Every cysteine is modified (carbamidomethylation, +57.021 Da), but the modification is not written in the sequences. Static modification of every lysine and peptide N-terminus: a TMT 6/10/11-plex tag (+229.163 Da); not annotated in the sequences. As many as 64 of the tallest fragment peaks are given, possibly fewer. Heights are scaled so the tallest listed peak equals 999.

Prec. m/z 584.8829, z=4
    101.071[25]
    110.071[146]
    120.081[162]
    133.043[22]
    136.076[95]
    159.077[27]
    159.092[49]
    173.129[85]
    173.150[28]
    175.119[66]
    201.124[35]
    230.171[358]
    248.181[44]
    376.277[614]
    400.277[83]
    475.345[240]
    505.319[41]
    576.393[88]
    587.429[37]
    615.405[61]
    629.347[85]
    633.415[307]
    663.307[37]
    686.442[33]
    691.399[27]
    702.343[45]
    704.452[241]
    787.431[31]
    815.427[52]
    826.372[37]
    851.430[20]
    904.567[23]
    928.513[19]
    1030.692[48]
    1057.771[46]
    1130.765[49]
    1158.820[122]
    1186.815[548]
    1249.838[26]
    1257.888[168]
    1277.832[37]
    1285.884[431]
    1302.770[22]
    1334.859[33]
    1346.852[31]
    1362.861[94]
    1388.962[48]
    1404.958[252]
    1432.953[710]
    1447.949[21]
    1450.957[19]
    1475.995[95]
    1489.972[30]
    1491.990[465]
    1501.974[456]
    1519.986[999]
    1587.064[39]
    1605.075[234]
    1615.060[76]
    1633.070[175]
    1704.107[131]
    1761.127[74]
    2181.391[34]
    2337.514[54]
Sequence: KLKEVFSIAGTVK
Probability: 99%
Modifications: only the fixed ones
Formula: C98[13C]16H194N20[15N]4O26
Calculated mass: 2335.5014 Da
Mass error: +0.5 ppm
Intensity explained: 82%
Bonds covered: 11 of 12
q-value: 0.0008
Organism: Homo sapiens
Neutral mass: 2335.502 Da
Stretches of unproven order: L2-K3
What each peak is: b7 = 1519.99, b6 = 1432.95, y1 = 376.28, b4 = 1186.82, a7 = 1491.99, b7-H2O = 1501.97, b5 = 1285.88, intact tag = 230.17, y4 = 633.42, a6 = 1404.96, y5 = 704.45, y2 = 475.35, a8 = 1605.08, b8 = 1633.07, a5 = 1257.89, imm F = 120.08, b9 = 1704.11, a4 = 1158.82, y3 = 576.39, internal SI-CO = 173.13, b8-H2O = 1615.06, b10 = 1761.13, y4-H2O = 615.41, b3 = 1057.77, b1 = 587.43, internal SI = 201.12, y5-H2O = 686.44, internal GT = 159.08, y7 = 904.57

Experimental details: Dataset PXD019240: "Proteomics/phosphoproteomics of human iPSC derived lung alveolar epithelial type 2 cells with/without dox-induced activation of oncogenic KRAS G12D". Sample source (organism): Homo sapiens. Sample conditions: strain: iPSC line with NKX2-1 GFP and SFTPC tdTomato reporters; material: iPSC-derived alveolar epithelial type 2 cells; genotype: doxycycline-inducible KRAS G12D in AAVS1; extract: whole proteome; tmt mix: doxycycline vs vehicle. The protein sample was treated with trypsin for digestion. The experiment used Q Exactive HF-X as its mass spectrometer. Multiply charged fragments may be listed at their singly charged m/z, since the data were charge-deconvoluted.